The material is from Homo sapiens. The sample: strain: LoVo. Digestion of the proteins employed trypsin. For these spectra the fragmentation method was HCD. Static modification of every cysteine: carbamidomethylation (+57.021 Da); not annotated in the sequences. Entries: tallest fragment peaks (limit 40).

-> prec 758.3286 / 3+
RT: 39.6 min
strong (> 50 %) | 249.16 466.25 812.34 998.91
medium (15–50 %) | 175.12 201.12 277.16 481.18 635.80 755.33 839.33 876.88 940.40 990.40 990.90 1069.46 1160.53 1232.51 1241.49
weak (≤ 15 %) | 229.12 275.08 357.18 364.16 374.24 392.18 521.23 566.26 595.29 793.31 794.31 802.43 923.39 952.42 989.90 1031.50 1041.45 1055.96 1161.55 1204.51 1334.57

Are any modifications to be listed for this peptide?
No reportable modification.

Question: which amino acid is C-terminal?
R, arginine.

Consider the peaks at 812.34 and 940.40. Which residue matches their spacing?
The gap comes to 128.06. The residue that fits is glutamine (Q), residue mass 128.06.

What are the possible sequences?
YIDEYRNDYTQGCEPGHR
Chance of being right: 0.99

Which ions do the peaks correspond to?
175.12 y1; 201.12 internal ID-CO; 229.12 internal ID; 249.16 a2; 277.16 b2; 392.18 b3; 466.25 y4; 521.23 b4; 595.29 y5; 755.33 y6; 812.34 y7; 876.88 y14^2+; 923.39 y8-NH3; 940.40 y8; 989.90 y16-H2O^2+; 990.40 y16-NH3^2+; 990.90 y16-NH3^2+ isotope; 998.91 y16^2+; 1041.45 y9; 1069.46 b8; 1204.51 y10; 1232.51 b9

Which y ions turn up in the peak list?
y1, y4, y5, y6, y7, y8, y9, y10, y14 and y16.

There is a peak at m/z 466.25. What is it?
mz=466.25; ion=y4; description=the last 4 residues (PGHR), charge 1+